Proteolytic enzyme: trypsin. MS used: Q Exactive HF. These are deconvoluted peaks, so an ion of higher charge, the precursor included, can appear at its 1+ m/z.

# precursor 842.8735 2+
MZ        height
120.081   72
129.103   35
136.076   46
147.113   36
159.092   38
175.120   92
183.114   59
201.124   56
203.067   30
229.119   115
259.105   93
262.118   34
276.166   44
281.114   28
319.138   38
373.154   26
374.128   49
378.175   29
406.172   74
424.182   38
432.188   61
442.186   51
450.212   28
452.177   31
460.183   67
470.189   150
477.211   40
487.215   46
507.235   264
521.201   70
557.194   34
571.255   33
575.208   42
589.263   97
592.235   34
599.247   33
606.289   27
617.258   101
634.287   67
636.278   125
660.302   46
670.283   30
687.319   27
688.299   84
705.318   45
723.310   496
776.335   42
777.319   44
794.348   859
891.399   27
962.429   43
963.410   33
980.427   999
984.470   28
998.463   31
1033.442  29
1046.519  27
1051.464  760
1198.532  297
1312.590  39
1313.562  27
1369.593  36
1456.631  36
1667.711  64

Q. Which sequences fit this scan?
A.
#1 LDSGNFAWASEGC(+71.04)TR (0.90)

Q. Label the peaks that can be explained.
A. 175.120 -> y1+, 276.166 -> y2+, 450.212 -> y3+, 507.235 -> y4+, 636.278 -> y5+, 723.310 -> y6+, 794.348 -> y7+, 980.427 -> y8+, 1051.464 -> y9+, 1198.532 -> y10+, 1369.593 -> y12+, 1456.631 -> y13+, 229.119 -> b2+, 487.215 -> b5+, 634.287 -> b6+, 705.318 -> b7+, 891.399 -> b8+, 962.429 -> b9+, 776.335 -> y7-H2O+, 777.319 -> y7-NH3+, 470.189 -> b5-NH3+, 617.258 -> b6-NH3+, 688.299 -> b7-NH3+, 201.124 -> a2+, 606.289 -> a6+, 203.067 -> int. DS, 259.105 -> int. SGN, 262.118 -> int. NF, 319.138 -> int. GNF, 374.128 -> int. DSGN, 406.172 -> int. SGNF, 120.081 -> imm(F), 159.092 -> imm(W)

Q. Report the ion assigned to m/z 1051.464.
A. The annotation at m/z 1051.464 is y9+, which stands for the last 9 residues (AWASEGCTR), charge 1+.

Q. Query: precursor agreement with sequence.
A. The error is +0.8 ppm, given a calculated m/z of 842.8728.

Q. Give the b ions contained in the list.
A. b2, b5, b6, b7, b8 and b9.